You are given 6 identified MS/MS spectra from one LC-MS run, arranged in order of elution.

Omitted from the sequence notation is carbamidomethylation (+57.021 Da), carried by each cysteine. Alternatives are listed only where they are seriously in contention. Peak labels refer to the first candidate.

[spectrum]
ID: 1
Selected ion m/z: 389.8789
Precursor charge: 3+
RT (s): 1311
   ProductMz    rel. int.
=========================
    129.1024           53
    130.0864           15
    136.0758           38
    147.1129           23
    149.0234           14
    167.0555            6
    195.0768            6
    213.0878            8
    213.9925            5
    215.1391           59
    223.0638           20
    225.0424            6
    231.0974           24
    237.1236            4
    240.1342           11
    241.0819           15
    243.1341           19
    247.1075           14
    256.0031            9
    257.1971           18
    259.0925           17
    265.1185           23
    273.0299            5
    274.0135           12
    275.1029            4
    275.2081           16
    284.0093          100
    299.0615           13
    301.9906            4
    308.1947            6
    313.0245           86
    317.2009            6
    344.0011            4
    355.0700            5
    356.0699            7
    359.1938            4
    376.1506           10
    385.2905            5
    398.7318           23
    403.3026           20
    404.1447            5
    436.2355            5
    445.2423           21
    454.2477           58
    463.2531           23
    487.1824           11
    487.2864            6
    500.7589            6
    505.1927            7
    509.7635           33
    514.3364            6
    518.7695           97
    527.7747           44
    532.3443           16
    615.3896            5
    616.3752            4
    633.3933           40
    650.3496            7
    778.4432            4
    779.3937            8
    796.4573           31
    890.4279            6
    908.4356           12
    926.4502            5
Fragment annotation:
129.1024: y1-H2O
130.0864: y1-NH3
136.0758: immonium Y
147.1129: y1
213.0878: internal-TE-H2O
215.1391: a2
231.0974: internal-TE
237.1236: internal-YT-CO
241.0819: internal-EE-H2O
243.1341: b2
247.1075: internal-YT-H2O
257.1971: y2-H2O
259.0925: internal-EE
265.1185: internal-YT
275.2081: y2
308.1947: y5-H2O(2+)
317.2009: y5(2+)
359.1938: internal-TEK
385.2905: y3-H2O
398.7318: y6(2+)
403.3026: y3
454.2477: y7-H2O(2+)
463.2531: y7(2+)
487.2864: internal-TEKK
514.3364: y4-H2O
518.7695: y8-H2O(2+)
527.7747: y8(2+)
532.3443: y4
633.3933: y5
778.4432: y6-H2O
796.4573: y6
Top hit: LEEYTEKKK (confidence 99%)
Precursor neutral mass: 1166.615 Da

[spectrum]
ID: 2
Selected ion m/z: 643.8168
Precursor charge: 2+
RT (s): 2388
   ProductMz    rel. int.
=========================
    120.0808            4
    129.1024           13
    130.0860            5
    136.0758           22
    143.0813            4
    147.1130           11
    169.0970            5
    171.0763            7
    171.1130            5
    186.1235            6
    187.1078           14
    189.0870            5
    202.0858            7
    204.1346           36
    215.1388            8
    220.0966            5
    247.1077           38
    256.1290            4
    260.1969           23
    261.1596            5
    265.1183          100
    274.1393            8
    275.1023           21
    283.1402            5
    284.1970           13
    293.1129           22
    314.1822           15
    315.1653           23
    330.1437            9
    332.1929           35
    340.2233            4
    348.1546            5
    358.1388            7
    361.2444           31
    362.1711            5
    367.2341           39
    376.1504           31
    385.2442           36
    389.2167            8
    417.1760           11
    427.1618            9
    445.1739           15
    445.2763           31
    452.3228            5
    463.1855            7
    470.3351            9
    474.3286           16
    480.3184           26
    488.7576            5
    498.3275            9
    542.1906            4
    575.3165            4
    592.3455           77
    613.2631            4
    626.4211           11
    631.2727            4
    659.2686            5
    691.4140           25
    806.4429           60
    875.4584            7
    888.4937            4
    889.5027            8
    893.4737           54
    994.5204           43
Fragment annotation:
120.0808: immonium F
129.1024: y1-H2O
130.0860: y1-NH3
136.0758: immonium Y
147.1130: y1
171.0763: internal-TS-H2O
186.1235: y2-H2O
187.1078: y2-NH3
189.0870: internal-TS
204.1346: y2
261.1596: internal-FL
265.1183: a2
275.1023: b2-H2O
293.1129: b2
314.1822: y3-H2O
315.1653: y3-NH3
332.1929: y3
362.1711: internal-N(deam)VF
376.1504: b3-H2O
389.2167: internal-FLQ
445.2763: y4
463.1855: b4-H2O
488.7576: y9-H2O(2+)
575.3165: y5-NH3
592.3455: y5
691.4140: y6
806.4429: y7
875.4584: y8-H2O
893.4737: y8
994.5204: y9
Top hit: EYTSN(deam)VFLQGK (confidence 99%)
Precursor neutral mass: 1285.619 Da

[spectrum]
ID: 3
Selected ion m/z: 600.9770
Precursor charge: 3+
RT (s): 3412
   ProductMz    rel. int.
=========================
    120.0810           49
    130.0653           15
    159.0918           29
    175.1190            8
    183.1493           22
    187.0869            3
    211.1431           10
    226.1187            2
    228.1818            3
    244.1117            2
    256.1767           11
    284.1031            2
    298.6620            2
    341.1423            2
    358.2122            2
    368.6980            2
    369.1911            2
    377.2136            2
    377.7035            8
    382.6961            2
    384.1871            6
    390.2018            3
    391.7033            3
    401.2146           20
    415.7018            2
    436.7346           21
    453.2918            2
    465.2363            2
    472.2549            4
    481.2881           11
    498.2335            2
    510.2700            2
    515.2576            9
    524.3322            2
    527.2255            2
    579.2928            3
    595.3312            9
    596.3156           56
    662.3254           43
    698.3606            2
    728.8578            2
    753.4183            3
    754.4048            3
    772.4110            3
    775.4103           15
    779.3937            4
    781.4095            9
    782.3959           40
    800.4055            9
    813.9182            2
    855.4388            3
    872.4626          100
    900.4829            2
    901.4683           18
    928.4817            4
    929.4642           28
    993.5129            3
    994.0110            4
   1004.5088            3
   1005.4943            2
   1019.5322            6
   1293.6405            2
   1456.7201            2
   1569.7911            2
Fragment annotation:
120.0810: b2-NH3(2+)
159.0918: immonium W
175.1190: y1
183.1493: internal-PI-CO
211.1431: internal-PI
226.1187: internal-PQ
228.1818: a2
256.1767: b2
298.6620: b5(2+)
358.2122: internal-FPI
382.6961: b6-H2O(2+)
384.1871: y3-NH3
391.7033: b6(2+)
401.2146: y3
436.7346: y7(2+)
453.2918: a4
465.2363: b7(2+)
472.2549: internal-PIFN
481.2881: b4
498.2335: y4-NH3
510.2700: y8(2+)
515.2576: y4
527.2255: internal-PQN(deam)W
579.2928: b5-NH3
596.3156: b5
662.3254: y5
754.4048: a6
775.4103: y6
782.3959: b6
855.4388: y7-NH3
872.4626: y7
901.4683: a7
929.4642: b7
1019.5322: y8
Top hit: RVPQN(deam)WFPIFNPER (confidence 98%)
Precursor neutral mass: 1799.909 Da

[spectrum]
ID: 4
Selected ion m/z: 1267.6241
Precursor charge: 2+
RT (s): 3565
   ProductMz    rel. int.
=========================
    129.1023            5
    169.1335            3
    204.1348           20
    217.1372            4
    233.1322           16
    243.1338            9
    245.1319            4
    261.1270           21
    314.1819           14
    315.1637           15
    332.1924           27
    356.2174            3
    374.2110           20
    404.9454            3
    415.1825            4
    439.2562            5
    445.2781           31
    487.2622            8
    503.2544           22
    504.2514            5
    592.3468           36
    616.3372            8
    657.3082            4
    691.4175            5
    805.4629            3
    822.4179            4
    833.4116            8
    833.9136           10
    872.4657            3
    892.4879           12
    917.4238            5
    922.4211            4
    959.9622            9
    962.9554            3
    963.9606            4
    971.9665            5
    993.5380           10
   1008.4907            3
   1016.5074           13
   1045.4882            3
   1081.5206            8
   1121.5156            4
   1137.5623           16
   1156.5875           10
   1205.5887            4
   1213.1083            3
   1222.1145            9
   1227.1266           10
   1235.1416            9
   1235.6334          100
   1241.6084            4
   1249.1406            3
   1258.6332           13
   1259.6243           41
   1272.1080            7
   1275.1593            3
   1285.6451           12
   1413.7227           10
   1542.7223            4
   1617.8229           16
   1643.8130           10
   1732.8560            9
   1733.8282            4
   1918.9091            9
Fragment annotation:
129.1023: y1-H2O
204.1348: y2
233.1322: a2
243.1338: internal-LE
261.1270: b2
314.1819: y3-H2O
315.1637: y3-NH3
332.1924: y3
356.2174: internal-ILE
374.2110: b3
415.1825: internal-LGED
439.2562: b4-CH4SO
445.2781: y4
503.2544: b4
592.3468: y5
616.3372: b5
691.4175: y6
805.4629: y7
892.4879: y8
917.4238: b8
922.4211: b16(2+)
959.9622: y17(2+)
962.9554: b17-H2O(2+)
971.9665: b17(2+)
993.5380: y9
1016.5074: y18(2+)
1045.4882: b18(2+)
1121.5156: b10
1137.5623: y20(2+)
1156.5875: y10
1235.6334: p-CH4SO(2+)
1258.6332: p-H2O(2+)
1285.6451: y11
1413.7227: y12
1617.8229: y14
1732.8560: y15
1918.9091: y17
Top hit: M(ox)ILELGEDGFKEYTSNVFLQGK (confidence 99%)
Precursor neutral mass: 2533.234 Da

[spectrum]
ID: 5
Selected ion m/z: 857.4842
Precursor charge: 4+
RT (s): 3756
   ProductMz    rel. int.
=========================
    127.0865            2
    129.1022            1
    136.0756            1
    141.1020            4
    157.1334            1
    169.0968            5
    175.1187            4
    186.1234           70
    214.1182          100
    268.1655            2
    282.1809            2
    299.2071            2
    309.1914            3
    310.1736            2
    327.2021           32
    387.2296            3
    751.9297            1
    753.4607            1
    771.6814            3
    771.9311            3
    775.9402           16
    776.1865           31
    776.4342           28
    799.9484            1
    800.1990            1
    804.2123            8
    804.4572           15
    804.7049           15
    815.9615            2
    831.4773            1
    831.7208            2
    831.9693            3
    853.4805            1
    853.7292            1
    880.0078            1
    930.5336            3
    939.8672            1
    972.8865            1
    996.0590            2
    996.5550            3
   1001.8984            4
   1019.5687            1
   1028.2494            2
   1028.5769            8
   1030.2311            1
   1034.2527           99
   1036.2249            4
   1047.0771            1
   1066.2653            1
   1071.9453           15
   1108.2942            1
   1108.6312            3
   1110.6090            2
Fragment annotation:
175.1187: y1
186.1234: a2
214.1182: b2
299.2071: a3
309.1914: b3-H2O
310.1736: b3-NH3
327.2021: b3
387.2296: y5(2+)
751.9297: y11(2+)
775.9402: y25(4+)
776.1865: y25(4+)+i
776.4342: y25(4+)+2i
815.9615: y12(2+)
880.0078: y13(2+)
930.5336: y14(2+)
939.8672: y22(3+)
972.8865: y23(3+)
996.0590: y15(2+)
996.5550: y15(2+)+i
1001.8984: y24(3+)
1034.2527: y25(3+)
1071.9453: y26(3+)
1110.6090: y17(2+)
Top hit: NVIPSVTRVLQQTMTKQQVFLLERWKQR (confidence 90%)
Precursor neutral mass: 3425.908 Da

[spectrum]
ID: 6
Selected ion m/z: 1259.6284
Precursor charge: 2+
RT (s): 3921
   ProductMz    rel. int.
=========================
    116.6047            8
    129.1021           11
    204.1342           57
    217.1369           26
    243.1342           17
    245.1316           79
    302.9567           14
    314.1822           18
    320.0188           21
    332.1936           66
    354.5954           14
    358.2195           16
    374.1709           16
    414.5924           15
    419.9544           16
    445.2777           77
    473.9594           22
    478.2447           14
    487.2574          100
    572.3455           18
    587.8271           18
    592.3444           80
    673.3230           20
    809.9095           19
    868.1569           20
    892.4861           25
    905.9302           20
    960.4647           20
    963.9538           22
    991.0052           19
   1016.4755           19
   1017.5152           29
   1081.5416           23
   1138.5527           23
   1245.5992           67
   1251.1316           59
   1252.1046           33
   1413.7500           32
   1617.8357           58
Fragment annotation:
129.1021: y1-H2O
204.1342: y2
217.1369: a2
243.1342: internal-LE
245.1316: b2
314.1822: y3-H2O
332.1936: y3
358.2195: b3
445.2777: y4
487.2574: b4
592.3444: y5
673.3230: b12-NH3(2+)
892.4861: y8
963.9538: b17(2+)
1251.1316: p-NH3(2+)
1413.7500: y12
1617.8357: y14
Top hit: MILELGEDGFKEYTSNVFLQGK (confidence 90%)
Precursor neutral mass: 2517.242 Da

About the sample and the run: The sample material stems from Homo sapiens. Digestion of the proteins employed trypsin. Fragmentation: HCD.